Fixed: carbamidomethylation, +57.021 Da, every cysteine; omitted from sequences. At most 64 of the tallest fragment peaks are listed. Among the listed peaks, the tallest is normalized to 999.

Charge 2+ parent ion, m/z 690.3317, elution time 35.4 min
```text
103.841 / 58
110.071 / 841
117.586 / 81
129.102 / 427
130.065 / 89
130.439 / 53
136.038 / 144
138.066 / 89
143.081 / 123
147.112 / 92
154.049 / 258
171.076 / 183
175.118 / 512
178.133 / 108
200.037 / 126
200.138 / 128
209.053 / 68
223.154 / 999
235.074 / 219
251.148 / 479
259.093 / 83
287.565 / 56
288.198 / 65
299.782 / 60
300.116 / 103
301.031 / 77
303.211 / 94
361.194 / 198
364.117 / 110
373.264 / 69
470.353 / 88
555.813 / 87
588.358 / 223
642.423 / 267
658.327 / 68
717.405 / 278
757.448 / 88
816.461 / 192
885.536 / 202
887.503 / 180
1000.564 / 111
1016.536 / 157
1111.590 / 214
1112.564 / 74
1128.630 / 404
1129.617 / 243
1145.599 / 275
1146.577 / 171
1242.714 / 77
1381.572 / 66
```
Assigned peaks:
y1	175.118
y2	303.211
y4	588.358
y5	717.405
y6	816.461
y7	887.503
y8	1016.536
y9	1145.599
b2	235.074
b3	364.117
b2-CH4SO	171.076
b3-CH4SO	300.116
prec-CH4SO++	658.327
Putative IDs: {"SM(ox)EEAVEWVKR": "near certain"}
Molecular formula: C59H94N16O20S
Mass error: -4.5 ppm
Explained intensity: 27%
Backbone bonds with an ion: 8 of 10
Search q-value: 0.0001
Protein: YCII-related domain-containing protein (NITMOv2_0432, A0A0K2G7D6)
Protein positions: 86-96
Taxon: Nitrospira moscoviensis
Precursor neutral mass: 1378.649 Da
Stretches of unproven order: S1-M2, W8-V9

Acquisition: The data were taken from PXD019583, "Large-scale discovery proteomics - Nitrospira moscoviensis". The sample was prepared from Nitrospira moscoviensis. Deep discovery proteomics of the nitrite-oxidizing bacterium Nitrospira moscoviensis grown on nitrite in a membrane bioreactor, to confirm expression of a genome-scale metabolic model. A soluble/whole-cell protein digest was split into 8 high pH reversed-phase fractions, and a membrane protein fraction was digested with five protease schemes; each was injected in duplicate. Conditions of this sample: run type: fraction series; strain: M-1; genome: NZ_CP011801.1; material: cells; medium: NOB mineral salts medium with nitrite; setting: membrane bioreactor, steady state; extract: soluble protein fraction, high pH reversed-phase fractionated; fraction: high pH fraction 4. Proteins were subjected to digestion with trypsin. Instrument of acquisition: Q Exactive.